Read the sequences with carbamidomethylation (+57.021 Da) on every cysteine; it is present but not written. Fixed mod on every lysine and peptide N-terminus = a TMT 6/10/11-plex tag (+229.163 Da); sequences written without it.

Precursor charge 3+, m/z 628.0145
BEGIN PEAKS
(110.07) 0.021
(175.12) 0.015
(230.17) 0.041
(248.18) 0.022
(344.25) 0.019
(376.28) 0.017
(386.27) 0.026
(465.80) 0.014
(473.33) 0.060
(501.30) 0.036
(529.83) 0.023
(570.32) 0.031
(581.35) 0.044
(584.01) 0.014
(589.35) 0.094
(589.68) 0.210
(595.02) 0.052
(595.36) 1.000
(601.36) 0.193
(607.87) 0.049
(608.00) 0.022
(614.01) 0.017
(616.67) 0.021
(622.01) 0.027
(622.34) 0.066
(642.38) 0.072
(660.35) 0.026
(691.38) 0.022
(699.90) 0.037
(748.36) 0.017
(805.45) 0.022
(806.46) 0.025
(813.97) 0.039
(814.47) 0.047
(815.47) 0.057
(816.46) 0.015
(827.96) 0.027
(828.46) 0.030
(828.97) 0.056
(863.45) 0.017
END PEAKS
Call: RDS[+79.9663]GVGASLTRPK
Estimated confidence: 98%
Runners-up: none close
Modified residues: phosphorylation on S3; Calculated mass: 1881.0239 Da; Share of listed intensity explained: 58%; Bond coverage: 7 of 12; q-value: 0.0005; Protein: StAR-related lipid transfer protein 13 (stard13b, E7F8B8); Precursor neutral mass: 1881.022 Da
Explained peaks: 595.36 prec-H3PO4^3; 642.38 y11-H3PO4^2; 622.34 prec-NH3^3; 473.33 y2; 607.87 y10^2; 230.17 cleaved tag; 699.90 y12-H3PO4^2; 501.30 b2; 570.32 b3-H3PO4; 622.01 prec-H2O^3; 386.27 b1; 529.83 y8^2; 691.38 y11^2; 376.28 y1; 465.80 y6^2

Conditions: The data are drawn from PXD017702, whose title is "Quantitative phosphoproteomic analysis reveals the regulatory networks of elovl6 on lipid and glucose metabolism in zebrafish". The sample material stems from Danio rerio. Enzyme: trypsin. Setup: Q Exactive Plus, HCD.